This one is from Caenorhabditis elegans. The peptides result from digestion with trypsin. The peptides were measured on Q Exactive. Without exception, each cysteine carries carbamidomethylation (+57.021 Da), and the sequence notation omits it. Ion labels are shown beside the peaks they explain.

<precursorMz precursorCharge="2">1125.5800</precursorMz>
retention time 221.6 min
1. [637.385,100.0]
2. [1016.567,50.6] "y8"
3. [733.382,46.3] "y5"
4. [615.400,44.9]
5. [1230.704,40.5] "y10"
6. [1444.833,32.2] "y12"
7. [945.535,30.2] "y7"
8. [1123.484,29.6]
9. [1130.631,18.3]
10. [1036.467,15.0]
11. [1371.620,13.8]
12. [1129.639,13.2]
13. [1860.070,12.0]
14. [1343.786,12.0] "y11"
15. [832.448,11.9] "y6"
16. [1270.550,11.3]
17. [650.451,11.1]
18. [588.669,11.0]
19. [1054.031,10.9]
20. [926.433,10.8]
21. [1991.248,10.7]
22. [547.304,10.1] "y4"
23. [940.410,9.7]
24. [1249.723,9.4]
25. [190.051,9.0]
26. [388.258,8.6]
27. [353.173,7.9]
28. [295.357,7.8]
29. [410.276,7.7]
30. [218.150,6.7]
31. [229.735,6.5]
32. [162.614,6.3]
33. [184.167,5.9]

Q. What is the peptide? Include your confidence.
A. {"DIYDGNQTLTLALVWQLMR": "very high"}

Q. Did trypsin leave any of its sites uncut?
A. Missed cleavages: none.

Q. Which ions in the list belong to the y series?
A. y4, y5, y6, y7, y8, y10, y11 and y12.

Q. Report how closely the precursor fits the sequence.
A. The expected m/z is 1125.5830, making the error -2.7 ppm.